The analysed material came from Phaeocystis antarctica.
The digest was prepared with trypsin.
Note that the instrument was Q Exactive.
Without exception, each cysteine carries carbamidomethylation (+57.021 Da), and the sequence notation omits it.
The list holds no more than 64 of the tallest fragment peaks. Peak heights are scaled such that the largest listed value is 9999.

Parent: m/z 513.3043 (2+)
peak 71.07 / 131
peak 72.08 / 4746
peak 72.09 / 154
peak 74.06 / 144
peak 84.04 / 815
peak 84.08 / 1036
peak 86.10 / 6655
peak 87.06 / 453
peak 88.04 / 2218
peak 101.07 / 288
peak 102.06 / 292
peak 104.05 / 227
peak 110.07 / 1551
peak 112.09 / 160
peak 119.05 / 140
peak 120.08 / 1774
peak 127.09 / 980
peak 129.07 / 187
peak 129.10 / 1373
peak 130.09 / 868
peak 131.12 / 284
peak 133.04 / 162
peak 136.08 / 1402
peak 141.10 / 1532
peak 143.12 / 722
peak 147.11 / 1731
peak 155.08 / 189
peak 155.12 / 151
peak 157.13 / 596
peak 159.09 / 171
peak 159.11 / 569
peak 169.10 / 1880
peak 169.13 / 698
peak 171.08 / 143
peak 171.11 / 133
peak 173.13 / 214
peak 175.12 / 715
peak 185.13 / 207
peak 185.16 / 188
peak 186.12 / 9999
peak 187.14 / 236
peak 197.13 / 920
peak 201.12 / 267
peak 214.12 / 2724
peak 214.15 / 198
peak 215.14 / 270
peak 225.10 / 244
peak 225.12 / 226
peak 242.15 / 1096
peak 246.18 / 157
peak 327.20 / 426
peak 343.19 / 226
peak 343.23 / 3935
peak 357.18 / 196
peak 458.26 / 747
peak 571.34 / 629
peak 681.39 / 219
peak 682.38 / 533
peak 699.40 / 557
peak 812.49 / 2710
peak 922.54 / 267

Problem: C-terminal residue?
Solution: Lysine, written K.

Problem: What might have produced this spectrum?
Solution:
  NVLQIDPVK: 99%

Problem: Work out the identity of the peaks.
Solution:
186.12	a2
86.10	imm(L/I)
72.08	imm(V)
343.23	y3
214.12	b2
812.49	y7
88.04	imm(D)
147.11	y1
129.10	y1-18
242.15	int LQ
84.08	imm(K-17)
197.13	int PV
130.09	y1-17
84.04	imm(Q-17)
458.26	y4
169.13	int PV-28
571.34	y5
699.40	y6
682.38	y6-17
87.06	a1
327.20	b3
101.07	imm(Q)
681.39	y6-18
214.15	int LQ-28
357.18	int QID
246.18	y2

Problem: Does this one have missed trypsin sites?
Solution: Zero.

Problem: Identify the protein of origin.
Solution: fructose-bisphosphate aldolase (PANT1444_LOCUS10603, A0A7S0EM56), residues 172 to 180.

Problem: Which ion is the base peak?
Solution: m/z 186.12 is labelled a2, which refers to the first 2 residues (NV), charge 1+, minus CO.